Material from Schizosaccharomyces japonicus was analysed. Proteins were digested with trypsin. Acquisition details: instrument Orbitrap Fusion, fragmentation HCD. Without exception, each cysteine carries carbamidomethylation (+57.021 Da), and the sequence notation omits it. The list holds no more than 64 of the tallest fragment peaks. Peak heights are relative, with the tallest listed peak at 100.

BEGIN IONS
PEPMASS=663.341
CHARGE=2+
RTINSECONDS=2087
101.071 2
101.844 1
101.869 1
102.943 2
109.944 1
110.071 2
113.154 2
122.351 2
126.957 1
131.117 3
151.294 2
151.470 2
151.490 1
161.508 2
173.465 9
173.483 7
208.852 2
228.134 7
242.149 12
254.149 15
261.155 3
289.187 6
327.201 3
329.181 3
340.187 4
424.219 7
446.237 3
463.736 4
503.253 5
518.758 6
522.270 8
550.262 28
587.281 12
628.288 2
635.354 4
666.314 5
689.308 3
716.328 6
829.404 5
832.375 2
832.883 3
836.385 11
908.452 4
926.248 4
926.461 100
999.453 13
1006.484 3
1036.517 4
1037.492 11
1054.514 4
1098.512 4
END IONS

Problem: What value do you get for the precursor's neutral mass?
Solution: The value is 1324.667 Da, the product of (m/z − 1.00728) and 2.

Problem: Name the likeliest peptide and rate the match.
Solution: ASLQPIEYYNK (confidence 99%)

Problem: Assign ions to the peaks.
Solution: 101.071 [imm(Q)] | 242.149 [int(LQ)] | 254.149 [b3-H2O] | 261.155 [y2] | 329.181 [int(SLQ)] | 340.187 [int(PIE)] | 424.219 [y3] | 463.736 [y7²⁺] | 503.253 [int(PIEY)] | 518.758 [y8-H2O²⁺] | 587.281 [y4] | 666.314 [int(PIEYY)] | 716.328 [y5] | 829.404 [y6] | 908.452 [y7-H2O] | 926.461 [y7] | 1036.517 [y8-H2O] | 1037.492 [y8-NH3] | 1054.514 [y8]

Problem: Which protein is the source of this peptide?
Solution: uracil phosphoribosyltransferase (urg2, B6K7J5), residues 91 to 101.